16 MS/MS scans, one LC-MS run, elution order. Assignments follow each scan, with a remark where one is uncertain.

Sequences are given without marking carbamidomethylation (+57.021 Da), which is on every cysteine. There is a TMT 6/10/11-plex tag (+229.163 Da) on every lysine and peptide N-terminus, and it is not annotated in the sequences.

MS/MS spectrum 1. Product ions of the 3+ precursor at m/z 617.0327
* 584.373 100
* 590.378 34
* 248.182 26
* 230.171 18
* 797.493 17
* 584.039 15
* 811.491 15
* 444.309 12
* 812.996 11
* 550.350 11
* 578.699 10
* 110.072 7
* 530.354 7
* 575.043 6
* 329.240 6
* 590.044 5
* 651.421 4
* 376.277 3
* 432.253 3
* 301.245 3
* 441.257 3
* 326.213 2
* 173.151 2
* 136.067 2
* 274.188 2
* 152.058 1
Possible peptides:
#1 VPRS(ph)PDKPGK via the M+1 peak [99%]
Annotated peaks:
* 376.28 = y1
* 530.35 = y3
* 444.31 = y4^2+
* 550.35 = y6^2+
* 329.24 = b1
* 651.42 = b4-H3PO4
* 326.21 = b4-H3PO4^2+
* 432.25 = b6-H3PO4^2+
* 301.25 = a1
* 584.04 = precursor-H3PO4^3+
* 230.17 = whole tag
* 584.37 = precursor-H3PO4^3+ 13C

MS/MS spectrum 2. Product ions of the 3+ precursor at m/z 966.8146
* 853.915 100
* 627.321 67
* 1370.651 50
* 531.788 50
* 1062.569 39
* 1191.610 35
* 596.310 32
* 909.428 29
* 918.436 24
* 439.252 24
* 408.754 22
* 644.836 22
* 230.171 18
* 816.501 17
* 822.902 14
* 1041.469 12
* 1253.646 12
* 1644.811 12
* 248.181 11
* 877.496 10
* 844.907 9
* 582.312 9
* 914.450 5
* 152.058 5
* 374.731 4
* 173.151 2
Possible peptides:
#1 KNDMDEPPSGDFGGDEEKSR via the M+1 peak [90%]
Annotated peaks:
* 374.73 = y4^2+
* 877.50 = y5
* 439.25 = y5^2+
* 1253.65 = y9
* 627.32 = y9^2+
* 853.92 = y14^2+
* 918.44 = y15^2+
* 1041.47 = y17^2+
* 816.50 = b3
* 408.75 = b3^2+
* 1062.57 = b5
* 531.79 = b5^2+
* 1191.61 = b6
* 596.31 = b6^2+
* 644.84 = b7^2+
* 1644.81 = b11
* 822.90 = b11^2+
* 844.91 = y14-H2O^2+
* 909.43 = y15-H2O^2+
* 230.17 = whole tag

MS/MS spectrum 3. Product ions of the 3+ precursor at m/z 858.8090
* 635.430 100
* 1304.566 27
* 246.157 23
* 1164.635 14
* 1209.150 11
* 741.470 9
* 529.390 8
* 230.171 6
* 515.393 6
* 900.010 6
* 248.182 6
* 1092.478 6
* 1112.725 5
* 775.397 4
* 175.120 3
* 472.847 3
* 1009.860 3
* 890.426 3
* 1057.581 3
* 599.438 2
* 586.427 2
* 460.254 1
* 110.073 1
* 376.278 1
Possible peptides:
#1 KKIPDPDSDDVSEVDAR via the M+1 peak [99%]
Annotated peaks:
* 175.12 = y1
* 246.16 = y2
* 460.25 = y4
* 775.40 = y7
* 890.43 = y8
* 1092.48 = y10
* 1304.57 = y12
* 472.85 = b2^2+
* 529.39 = b3^2+
* 635.43 = b5^2+
* 741.47 = b7^2+
* 900.01 = b10^2+
* 1057.58 = b13^2+
* 1164.64 = b15^2+
* 230.17 = whole tag

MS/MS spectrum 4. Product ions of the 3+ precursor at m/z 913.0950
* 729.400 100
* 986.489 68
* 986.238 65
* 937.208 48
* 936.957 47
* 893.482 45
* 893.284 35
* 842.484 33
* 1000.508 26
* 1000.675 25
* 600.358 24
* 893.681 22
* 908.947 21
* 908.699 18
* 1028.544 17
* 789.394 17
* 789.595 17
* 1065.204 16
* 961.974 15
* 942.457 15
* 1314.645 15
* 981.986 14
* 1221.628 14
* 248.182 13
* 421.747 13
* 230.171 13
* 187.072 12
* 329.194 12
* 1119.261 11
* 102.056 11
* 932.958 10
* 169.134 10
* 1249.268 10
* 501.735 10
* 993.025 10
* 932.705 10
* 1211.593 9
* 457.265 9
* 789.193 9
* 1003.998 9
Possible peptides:
#1 EIQELQS(ph)KPDRSAEES(ph)DR via the M+2 peak [15%]
#2 EIQELQSKPDRS(ph)AEES(ph)DR via the M+2 peak [15%]
#3 EIQELQS(ph)KPDRS(ph)AEESDR via the M+2 peak [10%]
The fragments leave the site open.
Annotated peaks (top candidate):
* 600.36 = b3
* 729.40 = b4
* 842.48 = b5
* 102.06 = E immonium
* 230.17 = whole tag

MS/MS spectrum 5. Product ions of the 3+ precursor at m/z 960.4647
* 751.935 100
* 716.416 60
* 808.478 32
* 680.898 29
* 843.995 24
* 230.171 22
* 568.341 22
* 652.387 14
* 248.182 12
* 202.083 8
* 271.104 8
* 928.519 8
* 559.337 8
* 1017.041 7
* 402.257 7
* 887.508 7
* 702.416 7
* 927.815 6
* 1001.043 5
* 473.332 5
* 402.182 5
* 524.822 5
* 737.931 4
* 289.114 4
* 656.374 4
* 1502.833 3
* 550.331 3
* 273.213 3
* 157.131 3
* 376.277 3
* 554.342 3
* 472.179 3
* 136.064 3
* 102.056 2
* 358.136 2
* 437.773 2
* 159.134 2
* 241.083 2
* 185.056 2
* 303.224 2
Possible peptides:
#1 KSVSTSSPAGAAIASTSGASNNSSS(ph)N via the M+1 peak [40%]
#2 KSVSTSSPAGAAIASTSGASNNSS(ph)SN via the M+1 peak [15%]
#3 KSVSTSSPAGAAIASTS(ph)GASNNSSSN via the M+1 peak [10%]
#4 KSVSTSSPAGAAIASTSGAS(ph)NNSSSN via the M+1 peak [10%]
The fragments leave the site open.
Annotated peaks (top candidate):
* 524.82 = b6^2+
* 568.34 = b7^2+
* 652.39 = b9^2+
* 680.90 = b10^2+
* 716.42 = b11^2+
* 751.94 = b12^2+
* 808.48 = b13^2+
* 844.00 = b14^2+
* 887.51 = b15^2+
* 202.08 = y2-H3PO4
* 289.11 = y3-H3PO4
* 559.34 = b7-H2O^2+
* 230.17 = whole tag

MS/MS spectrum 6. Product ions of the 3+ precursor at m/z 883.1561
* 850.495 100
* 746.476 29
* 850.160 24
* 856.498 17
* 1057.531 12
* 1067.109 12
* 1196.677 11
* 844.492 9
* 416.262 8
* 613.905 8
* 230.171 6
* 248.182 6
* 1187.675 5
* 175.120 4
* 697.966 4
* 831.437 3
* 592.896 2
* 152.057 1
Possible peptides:
#1 KLQLERPVS(ph)PETQADLQR via the M+1 peak [90%]
Annotated peaks:
* 175.12 = y1
* 416.26 = y3
* 831.44 = y7
* 1057.53 = y9
* 613.91 = b6^2+
* 746.48 = b9-H3PO4^2+
* 1067.11 = b15-H3PO4^2+
* 1187.68 = b17-H3PO4^2+
* 850.16 = precursor-H3PO4^3+
* 230.17 = whole tag
* 850.50 = precursor-H3PO4^3+ 13C

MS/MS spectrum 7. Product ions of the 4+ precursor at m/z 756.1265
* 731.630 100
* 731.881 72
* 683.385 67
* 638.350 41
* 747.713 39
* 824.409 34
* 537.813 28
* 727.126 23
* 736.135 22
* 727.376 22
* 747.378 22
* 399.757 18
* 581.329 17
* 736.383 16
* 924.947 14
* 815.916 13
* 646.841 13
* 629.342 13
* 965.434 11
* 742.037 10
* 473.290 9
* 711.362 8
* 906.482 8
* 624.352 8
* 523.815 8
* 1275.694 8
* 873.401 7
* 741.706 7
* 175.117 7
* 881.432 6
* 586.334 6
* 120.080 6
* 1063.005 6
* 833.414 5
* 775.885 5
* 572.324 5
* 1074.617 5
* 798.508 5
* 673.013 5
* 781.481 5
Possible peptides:
#1 RALVEFESNPEETREPGS(ph)PPSVQR via the M+1 peak [98%]
Annotated peaks:
* 175.12 = y1
* 586.33 = y5
* 683.39 = y6
* 873.40 = y15^2+
* 798.51 = b5
* 399.76 = b5^2+
* 473.29 = b6^2+
* 1074.62 = b7
* 537.81 = b7^2+
* 581.33 = b8^2+
* 1275.69 = b9
* 638.35 = b9^2+
* 815.92 = b12^2+
* 673.01 = b15^3+
* 906.48 = y9-H3PO4
* 646.84 = y12-H3PO4^2+
* 711.36 = y13-H3PO4^2+
* 775.89 = y14-H3PO4^2+
* 824.41 = y15-H3PO4^2+
* 881.43 = y16-H3PO4^2+
* 924.95 = y17-H3PO4^2+
* 1063.01 = y19-H3PO4^2+
* 781.48 = b5-NH3
* 572.32 = b8-H2O^2+
* 629.34 = b9-H2O^2+
* 120.08 = F immonium

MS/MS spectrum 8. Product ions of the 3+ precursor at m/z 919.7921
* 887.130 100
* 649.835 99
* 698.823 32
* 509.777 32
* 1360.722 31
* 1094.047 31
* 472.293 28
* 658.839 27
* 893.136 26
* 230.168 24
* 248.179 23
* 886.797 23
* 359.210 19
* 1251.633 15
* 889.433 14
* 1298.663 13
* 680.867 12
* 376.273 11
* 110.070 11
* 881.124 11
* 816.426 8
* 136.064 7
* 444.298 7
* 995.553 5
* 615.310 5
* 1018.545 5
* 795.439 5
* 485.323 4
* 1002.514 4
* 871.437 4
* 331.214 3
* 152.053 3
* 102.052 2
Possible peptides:
#1 ELPPELSHLDPNS(ph)PMREEK via the M+1 peak [90%]
Annotated peaks:
* 376.27 = y1
* 1018.55 = y6
* 509.78 = y6^2+
* 698.82 = y9^2+
* 359.21 = b1
* 472.29 = b2
* 795.44 = b5
* 995.55 = b7
* 1360.72 = b10
* 680.87 = b10^2+
* 1298.66 = y9-H3PO4
* 649.84 = y9-H3PO4^2+
* 1094.05 = y17-H3PO4^2+
* 331.21 = a1
* 444.30 = a2
* 886.80 = precursor-H3PO4^3+
* 110.07 = H immonium
* 230.17 = whole tag
* 887.13 = precursor-H3PO4^3+ 13C

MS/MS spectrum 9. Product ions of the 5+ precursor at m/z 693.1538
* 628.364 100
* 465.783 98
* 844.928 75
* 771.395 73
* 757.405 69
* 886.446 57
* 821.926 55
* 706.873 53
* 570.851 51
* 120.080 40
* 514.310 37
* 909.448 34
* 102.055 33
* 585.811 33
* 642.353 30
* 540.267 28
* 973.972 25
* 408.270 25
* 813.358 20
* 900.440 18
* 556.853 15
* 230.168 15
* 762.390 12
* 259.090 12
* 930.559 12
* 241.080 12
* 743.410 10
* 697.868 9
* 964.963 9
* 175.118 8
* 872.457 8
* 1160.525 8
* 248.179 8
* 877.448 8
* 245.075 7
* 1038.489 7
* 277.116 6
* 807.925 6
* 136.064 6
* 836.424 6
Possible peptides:
#1 KIDDPIDEEEEFEELKGSEPHMR via the M+2 peak [99%]
Annotated peaks:
* 175.12 = y1
* 540.27 = y4
* 813.36 = y7
* 585.81 = y8^2+
* 642.35 = y9^2+
* 706.87 = y10^2+
* 771.40 = y11^2+
* 844.93 = y12^2+
* 909.45 = y13^2+
* 973.97 = y14^2+
* 1038.49 = y15^2+
* 1160.53 = y17^2+
* 408.27 = b3^2+
* 930.56 = b4
* 465.78 = b4^2+
* 514.31 = b5^2+
* 570.85 = b6^2+
* 628.36 = b7^2+
* 757.41 = b9^2+
* 821.93 = b10^2+
* 886.45 = b11^2+
* 697.87 = y10-H2O^2+
* 762.39 = y11-H2O^2+
* 900.44 = y13-H2O^2+
* 964.96 = y14-H2O^2+
* 877.45 = b11-H2O^2+
* 241.08 = int(EE-H2O)
* 245.08 = int(DE)
* 259.09 = int(EE)
* 277.12 = int(EF)
* 102.06 = E immonium
* 120.08 = F immonium
* 230.17 = whole tag

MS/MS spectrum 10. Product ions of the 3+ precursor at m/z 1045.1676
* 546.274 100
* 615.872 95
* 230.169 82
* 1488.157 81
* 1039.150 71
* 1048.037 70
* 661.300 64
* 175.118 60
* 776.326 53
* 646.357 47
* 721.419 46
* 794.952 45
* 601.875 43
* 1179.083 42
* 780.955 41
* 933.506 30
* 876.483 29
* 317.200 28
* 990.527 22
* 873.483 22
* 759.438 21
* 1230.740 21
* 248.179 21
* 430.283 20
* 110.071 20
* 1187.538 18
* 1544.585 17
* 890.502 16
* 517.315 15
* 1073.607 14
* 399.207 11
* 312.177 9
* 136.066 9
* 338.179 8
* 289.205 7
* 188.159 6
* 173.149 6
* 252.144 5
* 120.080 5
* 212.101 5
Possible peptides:
#1 SLSEINKPNFYNNDFDDDFSHR via the M+1 peak [99%]
Annotated peaks:
* 175.12 = y1
* 312.18 = y2
* 399.21 = y3
* 546.27 = y4
* 661.30 = y5
* 776.33 = y6
* 1544.59 = y12
* 1187.54 = y17^2+
* 317.20 = b1
* 430.28 = b2
* 517.32 = b3
* 646.36 = b4
* 759.44 = b5
* 873.48 = b6
* 1230.74 = b7
* 615.87 = b7^2+
* 721.42 = b9^2+
* 794.95 = b10^2+
* 876.48 = b11^2+
* 933.51 = b12^2+
* 990.53 = b13^2+
* 1048.04 = b14^2+
* 1179.08 = b16^2+
* 289.21 = a1
* 1039.15 = precursor-NH3^3+
* 212.10 = int(PN)
* 110.07 = H immonium
* 120.08 = F immonium
* 230.17 = whole tag

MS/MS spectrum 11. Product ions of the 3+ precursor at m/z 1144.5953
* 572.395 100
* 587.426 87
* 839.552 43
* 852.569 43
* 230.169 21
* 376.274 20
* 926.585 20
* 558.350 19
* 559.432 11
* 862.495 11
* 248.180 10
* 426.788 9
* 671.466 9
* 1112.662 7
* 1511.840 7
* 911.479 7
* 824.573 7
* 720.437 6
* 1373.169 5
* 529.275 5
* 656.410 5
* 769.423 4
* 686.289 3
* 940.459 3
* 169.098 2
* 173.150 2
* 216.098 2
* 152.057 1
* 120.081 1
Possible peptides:
#1 KPPAPPS(ph)PVQSQS(ph)PSTNWSPAVPVK via the M+1 peak [85%]
#2 KPPAPPS(ph)PVQS(ph)QSPSTNWSPAVPVK via the M+1 peak [10%]
The fragments leave the site open.
Annotated peaks (top candidate):
* 376.27 = y1
* 572.40 = y3
* 671.47 = y4
* 839.55 = y6
* 926.59 = y7
* 1112.66 = y8
* 1511.84 = y12
* 587.43 = b1
* 852.57 = b4
* 426.79 = b4^2+
* 769.42 = b10^2+
* 558.35 = b7-H3PO4^2+
* 656.41 = b9-H3PO4^2+
* 720.44 = b10-H3PO4^2+
* 911.48 = b13-H3PO4^2+
* 559.43 = a1
* 824.57 = a4
* 169.10 = int(PA)
* 216.10 = int(QS)
* 686.29 = int(PPS(ph)PVQ)
* 230.17 = whole tag

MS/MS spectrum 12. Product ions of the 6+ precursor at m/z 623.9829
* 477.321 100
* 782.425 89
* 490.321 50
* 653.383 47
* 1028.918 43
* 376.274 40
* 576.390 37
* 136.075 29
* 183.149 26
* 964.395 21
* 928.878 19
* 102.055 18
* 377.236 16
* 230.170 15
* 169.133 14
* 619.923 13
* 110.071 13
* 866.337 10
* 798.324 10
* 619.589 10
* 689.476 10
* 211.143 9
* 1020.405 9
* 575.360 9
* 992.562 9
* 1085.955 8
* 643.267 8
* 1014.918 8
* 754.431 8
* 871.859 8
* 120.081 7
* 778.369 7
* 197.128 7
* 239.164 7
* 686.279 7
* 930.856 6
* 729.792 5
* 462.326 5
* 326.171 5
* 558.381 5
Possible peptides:
#1 FLYEPLPVESHLDHCMHDHFNAEIVTK via the M+2 peak [70%]
#2 FLYEPLPVESHLDHCMHDHFN(deam)AEIVTK via the M+1 peak [15%]
The extra dalton could be deamidation or an isotope peak.
Annotated peaks (top candidate):
* 376.27 = y1
* 477.32 = y2
* 239.16 = y2^2+
* 576.39 = y3
* 689.48 = y4
* 778.37 = y17^3+
* 377.24 = b1
* 490.32 = b2
* 653.38 = b3
* 782.43 = b4
* 992.56 = b6
* 558.38 = y3-H2O
* 462.33 = a2
* 754.43 = a4
* 169.13 = int(PV-CO)
* 183.15 = int(PL-CO)
* 197.13 = int(PV)
* 211.14 = int(PL)
* 326.17 = int(PVE)
* 102.06 = E immonium
* 110.07 = H immonium
* 120.08 = F immonium
* 136.08 = Y immonium
* 230.17 = whole tag

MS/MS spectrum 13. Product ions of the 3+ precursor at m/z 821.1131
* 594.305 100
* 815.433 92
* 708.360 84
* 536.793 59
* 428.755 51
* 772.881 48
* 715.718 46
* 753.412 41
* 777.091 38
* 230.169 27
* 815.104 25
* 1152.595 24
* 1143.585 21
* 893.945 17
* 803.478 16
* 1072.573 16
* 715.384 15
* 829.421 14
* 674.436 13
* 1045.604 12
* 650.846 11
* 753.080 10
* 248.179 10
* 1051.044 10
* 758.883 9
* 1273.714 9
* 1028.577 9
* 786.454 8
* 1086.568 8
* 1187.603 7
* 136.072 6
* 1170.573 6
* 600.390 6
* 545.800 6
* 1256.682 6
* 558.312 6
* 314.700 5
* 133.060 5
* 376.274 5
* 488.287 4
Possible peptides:
#1 IERLDTDDLDEIEKIAN via the M+1 peak [99%]
Annotated peaks:
* 133.06 = y1
* 674.44 = y4
* 803.48 = y5
* 1045.60 = y7
* 1273.71 = y9
* 314.70 = b3^2+
* 428.76 = b5^2+
* 1072.57 = b7
* 536.79 = b7^2+
* 1187.60 = b8
* 594.31 = b8^2+
* 650.85 = b9^2+
* 708.36 = b10^2+
* 772.88 = b11^2+
* 829.42 = b12^2+
* 893.95 = b13^2+
* 786.45 = y5-NH3
* 1028.58 = y7-NH3
* 1256.68 = y9-NH3
* 1170.57 = b8-NH3
* 815.10 = precursor-NH3^3+
* 600.39 = int(IEK)
* 230.17 = whole tag
* 815.43 = precursor-NH3^3+ 13C

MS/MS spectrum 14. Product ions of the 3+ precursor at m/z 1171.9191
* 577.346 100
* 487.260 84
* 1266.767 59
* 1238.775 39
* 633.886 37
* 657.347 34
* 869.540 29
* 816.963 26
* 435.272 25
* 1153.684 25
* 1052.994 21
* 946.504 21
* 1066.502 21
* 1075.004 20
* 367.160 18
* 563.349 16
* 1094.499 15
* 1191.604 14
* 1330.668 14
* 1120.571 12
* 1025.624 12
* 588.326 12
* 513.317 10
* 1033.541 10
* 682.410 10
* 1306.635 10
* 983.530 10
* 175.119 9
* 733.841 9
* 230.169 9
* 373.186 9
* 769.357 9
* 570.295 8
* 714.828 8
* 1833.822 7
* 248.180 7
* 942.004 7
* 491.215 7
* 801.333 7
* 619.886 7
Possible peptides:
#1 RVVLGDGVQLPPGDYSTTPGGTLFSTT(ph)PGGTR via the M+1 peak [75%]
#2 RVVLGDGVQLPPGDYSTTPGGTLFS(ph)TTPGGTR via the M+1 peak [5%]
The fragments leave the site open.
Annotated peaks (top candidate):
* 175.12 = y1
* 487.26 = y5
* 714.83 = y14^2+
* 869.54 = b6
* 435.27 = b6^2+
* 1025.62 = b8
* 513.32 = b8^2+
* 1153.68 = b9
* 577.35 = b9^2+
* 1266.77 = b10
* 633.89 = b10^2+
* 682.41 = b11^2+
* 816.96 = b14^2+
* 942.00 = b16^2+
* 373.19 = y4-NH3
* 570.30 = y6-H3PO4
* 1330.67 = y14-H3PO4
* 1075.00 = y22-H3PO4^2+
* 983.53 = b17-H2O^2+
* 1238.78 = a10
* 367.16 = int(PPGD)
* 230.17 = whole tag

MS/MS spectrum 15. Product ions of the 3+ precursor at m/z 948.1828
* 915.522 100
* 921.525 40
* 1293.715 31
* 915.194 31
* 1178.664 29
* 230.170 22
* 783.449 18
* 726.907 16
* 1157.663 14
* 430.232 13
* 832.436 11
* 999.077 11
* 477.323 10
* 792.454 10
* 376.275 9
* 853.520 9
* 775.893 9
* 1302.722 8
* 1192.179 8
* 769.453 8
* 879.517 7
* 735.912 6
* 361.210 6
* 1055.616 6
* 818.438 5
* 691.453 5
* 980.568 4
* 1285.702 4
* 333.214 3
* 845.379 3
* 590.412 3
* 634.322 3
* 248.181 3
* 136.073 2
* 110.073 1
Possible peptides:
#1 MS(ph)GFIYQGKLPTTGMTITK via the M+1 peak [99%]
Annotated peaks:
* 376.28 = y1
* 477.32 = y2
* 590.41 = y3
* 691.45 = y4
* 879.52 = y6
* 980.57 = y7
* 1178.66 = y9
* 853.52 = y12^2+
* 999.08 = y14^2+
* 1055.62 = y15^2+
* 1157.66 = y17^2+
* 361.21 = b1
* 845.38 = b5
* 775.89 = b9^2+
* 832.44 = b10^2+
* 1192.18 = y18-H3PO4^2+
* 430.23 = b2-H3PO4
* 634.32 = b4-H3PO4
* 726.91 = b9-H3PO4^2+
* 783.45 = b10-H3PO4^2+
* 333.21 = a1
* 915.19 = precursor-H3PO4^3+
* 136.07 = Y immonium
* 230.17 = whole tag
* 915.52 = precursor-H3PO4^3+ 13C

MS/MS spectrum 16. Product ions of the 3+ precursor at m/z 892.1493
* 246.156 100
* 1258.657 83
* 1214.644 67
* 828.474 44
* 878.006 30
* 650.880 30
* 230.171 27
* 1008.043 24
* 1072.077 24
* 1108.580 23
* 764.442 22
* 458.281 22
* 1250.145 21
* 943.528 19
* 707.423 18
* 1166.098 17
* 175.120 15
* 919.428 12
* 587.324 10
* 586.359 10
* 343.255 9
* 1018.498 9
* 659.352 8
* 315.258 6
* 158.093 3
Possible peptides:
#1 IDEINKELNQVMEQLGDAR via the M+1 peak [99%]
Annotated peaks:
* 175.12 = y1
* 246.16 = y2
* 659.35 = y6
* 919.43 = y8
* 1018.50 = y9
* 1108.58 = y17^2+
* 1166.10 = y18^2+
* 343.26 = b1
* 458.28 = b2
* 587.32 = b3
* 586.36 = b6^2+
* 650.88 = b7^2+
* 707.42 = b8^2+
* 764.44 = b9^2+
* 828.47 = b10^2+
* 878.01 = b11^2+
* 943.53 = b12^2+
* 1008.04 = b13^2+
* 1072.08 = b14^2+
* 1214.64 = b17^2+
* 158.09 = y1-NH3
* 315.26 = a1
* 230.17 = whole tag

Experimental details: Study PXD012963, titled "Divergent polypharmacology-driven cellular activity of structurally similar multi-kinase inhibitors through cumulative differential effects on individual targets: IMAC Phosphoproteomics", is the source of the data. The biological material was derived from Homo sapiens. H1155 cells treated 3 h with 1 µM drug or DMSO; TMT 6-plex labelling, basic pH reversed-phase fractionation into 12 fractions, IMAC phosphopeptide enrichment; nano C18 LC, 120 min gradient, Q Exactive Plus data-dependent MS/MS. Conditions of this sample: strain: NCI-H1155; material: cells; health: lung cancer cell line; dose: 1 µM; time: 3 h; extract: IMAC phosphopeptide enrichment; tmt channels: DMSO vehicle, foretinib, cabozantinib (duplicates each). The enzyme used for digestion was trypsin.